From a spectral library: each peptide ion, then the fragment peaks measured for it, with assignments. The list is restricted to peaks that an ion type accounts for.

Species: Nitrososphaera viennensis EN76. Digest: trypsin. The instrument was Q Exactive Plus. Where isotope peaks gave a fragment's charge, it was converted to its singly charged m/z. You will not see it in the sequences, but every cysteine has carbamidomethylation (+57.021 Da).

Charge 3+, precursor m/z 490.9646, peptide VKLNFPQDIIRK
120.081 179 imm. F;
129.102 1000 y1-H2O+;
147.113 21 y1+;
226.119 50 internal-PQ;
228.134 243 internal-LN;
228.170 71 b2+;
234.124 55 internal-NF-CO;
262.119 14 internal-NF;
265.196 23 y4++;
303.215 28 y2+;
323.244 11 b3-H2O+;
341.146 56 internal-PQD;
375.203 25 internal-LNF;
416.298 139 y3+;
455.294 11 b4+;
508.794 25 y8++;
529.382 133 y4+;
585.344 11 b5-NH3+;
602.366 50 b5+;
622.363 23 y10++;
644.410 226 y5+;
686.408 17 y11++;
755.440 53 y6-NH3+;
772.467 91 y6+;
869.519 499 y7+;
1016.581 43 y8+
ID confidence: 0.99

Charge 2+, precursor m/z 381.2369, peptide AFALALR
86.097 71 imm. L/I;
120.081 1000 imm. F;
157.134 70 internal-AL-CO;
158.093 23 y1-NH3+;
175.119 164 y1+;
185.128 68 internal-AL;
191.118 993 a2+;
219.113 350 b2+;
256.165 78 internal-ALA;
271.176 47 y2-NH3+;
288.205 17 y2+;
290.150 51 b3+;
342.214 31 y3-NH3+;
359.240 165 y3+;
472.324 237 y4+;
543.361 688 y5+
ID confidence: 0.99

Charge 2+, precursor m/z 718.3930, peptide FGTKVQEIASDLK
120.081 136 imm. F;
129.102 1000 y1-H2O+;
130.087 172 y1-NH3+;
147.113 491 y1+;
205.097 93 b2+;
212.139 124 internal-TK-H2O;
230.149 215 internal-TK;
242.185 75 y2-H2O+;
260.197 770 y2+;
306.145 51 b3+;
358.193 44 y3-NH3+;
434.237 96 b4+;
462.253 88 y4+;
515.281 72 y5-H2O+;
533.304 241 b5+;
646.375 60 y6+;
903.483 592 b8+;
1002.547 261 y9+;
1130.632 56 y10+;
1176.581 255 b11+;
1435.776 493 precursor+
ID confidence: 0.99

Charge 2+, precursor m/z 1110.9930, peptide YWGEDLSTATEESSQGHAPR
272.171 589 y2+;
322.154 532 a2+;
343.210 453 y3+;
350.153 306 b2+;
373.151 158 internal-WGE;
839.407 182 y8+;
968.460 157 y9+;
1097.502 311 y10+;
1198.542 665 y11+;
1269.593 545 y12+;
1370.628 701 y13+;
1457.649 1000 y14+;
1685.765 193 y16+;
1871.825 629 y18+
ID confidence: 0.99